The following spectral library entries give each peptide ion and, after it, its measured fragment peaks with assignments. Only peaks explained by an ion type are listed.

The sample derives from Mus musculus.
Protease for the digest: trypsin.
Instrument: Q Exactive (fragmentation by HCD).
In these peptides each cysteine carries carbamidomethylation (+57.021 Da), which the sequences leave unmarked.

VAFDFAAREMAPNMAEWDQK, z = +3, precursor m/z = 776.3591
(171.113,0.770) = b2
(212.103,0.501) = internal PN
(235.109,0.118) = internal FD-CO
(257.162,0.241) = y2-H2O
(258.145,0.495) = y2-NH3
(263.103,0.209) = internal FD
(275.172,0.579) = y2
(334.139,0.168) = internal AFD
(390.199,0.272) = y3
(433.210,0.136) = b4
(504.254,0.199) = b9++
(559.751,0.584) = y9++
(576.279,0.503) = y4
(705.321,0.388) = y5
(838.877,0.181) = y14++
(874.404,0.372) = y15++
(907.398,0.323) = y7
(947.932,0.584) = y16++
(1005.443,0.652) = y17++
(1007.496,0.333) = b9
(1021.442,0.352) = y8
(1070.474,0.151) = y18-NH3++
(1078.985,0.859) = y18++
(1101.476,0.148) = y9-NH3
(1114.504,0.358) = y19++
(1118.494,1.000) = y9
(1138.528,0.254) = b10
(1181.579,0.373) = a11
(1189.538,0.191) = y10
(1209.573,0.963) = b11
Match probability: 99%

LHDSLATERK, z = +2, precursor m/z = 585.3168
(84.082,0.224) = immonium K-NH3
(110.072,0.765) = immonium H
(129.103,0.190) = y1-H2O
(147.113,0.065) = y1
(223.156,0.111) = a2
(251.151,0.926) = b2
(303.217,0.058) = y2
(366.179,0.236) = b3
(528.777,1.000) = y9++
(566.301,0.054) = b5
(576.309,0.189) = p-H2O++
(604.348,0.081) = y5
(804.458,0.282) = y7
(919.486,0.871) = y8
Match probability: 99%